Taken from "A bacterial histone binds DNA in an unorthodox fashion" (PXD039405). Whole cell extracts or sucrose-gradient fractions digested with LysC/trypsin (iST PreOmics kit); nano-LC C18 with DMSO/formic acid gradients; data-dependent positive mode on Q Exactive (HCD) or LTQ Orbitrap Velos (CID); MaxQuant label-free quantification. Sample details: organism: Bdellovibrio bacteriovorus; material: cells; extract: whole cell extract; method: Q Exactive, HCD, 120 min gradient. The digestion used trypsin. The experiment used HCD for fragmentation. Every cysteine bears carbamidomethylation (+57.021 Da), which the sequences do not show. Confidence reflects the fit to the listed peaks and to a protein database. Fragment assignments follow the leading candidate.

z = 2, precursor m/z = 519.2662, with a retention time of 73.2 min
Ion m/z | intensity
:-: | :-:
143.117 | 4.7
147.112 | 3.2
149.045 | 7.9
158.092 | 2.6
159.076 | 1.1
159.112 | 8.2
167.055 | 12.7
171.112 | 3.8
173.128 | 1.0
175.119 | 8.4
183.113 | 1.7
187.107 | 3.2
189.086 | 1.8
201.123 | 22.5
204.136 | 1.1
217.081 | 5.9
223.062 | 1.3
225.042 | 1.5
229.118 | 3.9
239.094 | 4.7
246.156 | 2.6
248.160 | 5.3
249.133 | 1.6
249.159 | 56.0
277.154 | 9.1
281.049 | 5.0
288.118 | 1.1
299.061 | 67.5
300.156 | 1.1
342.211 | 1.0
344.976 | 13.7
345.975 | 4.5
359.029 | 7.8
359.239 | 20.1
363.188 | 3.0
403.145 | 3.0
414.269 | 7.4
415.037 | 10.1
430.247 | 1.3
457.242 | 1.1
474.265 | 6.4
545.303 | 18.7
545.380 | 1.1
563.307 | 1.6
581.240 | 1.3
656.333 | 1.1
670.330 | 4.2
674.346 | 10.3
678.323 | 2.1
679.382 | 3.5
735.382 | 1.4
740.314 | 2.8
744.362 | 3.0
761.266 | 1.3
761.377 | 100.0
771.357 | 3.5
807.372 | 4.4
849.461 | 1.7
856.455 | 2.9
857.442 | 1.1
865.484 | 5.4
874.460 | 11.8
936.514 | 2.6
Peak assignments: y1-NH3 = 158.09; LS-CO internal = 173.13; y1 = 175.12; LS-H2O internal = 183.11; SE-CO internal = 189.09; LS internal = 201.12; SE internal = 217.08; DL internal = 229.12; y2 = 246.16; a2 = 249.16; b2 = 277.15; SEA internal = 288.12; ADL internal = 300.16; y3-NH3 = 342.21; y3 = 359.24; SEAD internal = 403.15; y4-NH3 = 457.24; y4 = 474.27; y5 = 545.30; y6-H2O = 656.33; y6 = 674.35; y7 = 761.38; y8-H2O = 856.46; y8-NH3 = 857.44; y8 = 874.46
Hits:
1. YLSEADLAR (confidence 99%)
Modifications: none; Chemical formula: C45H72N12O16; Monoisotopic mass: 1036.5189 Da; Mass error: -1.0 ppm; Backbone bonds with an ion: 8 of 8; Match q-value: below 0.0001; Protein match: TPM domain-containing protein (B9G79_12715, A0A1Z3NA87); Position in protein: 7-15; Protein's organism: Bdellovibrio bacteriovorus; Precursor neutral mass: 1036.518 Da; Residues whose order the peaks leave open: none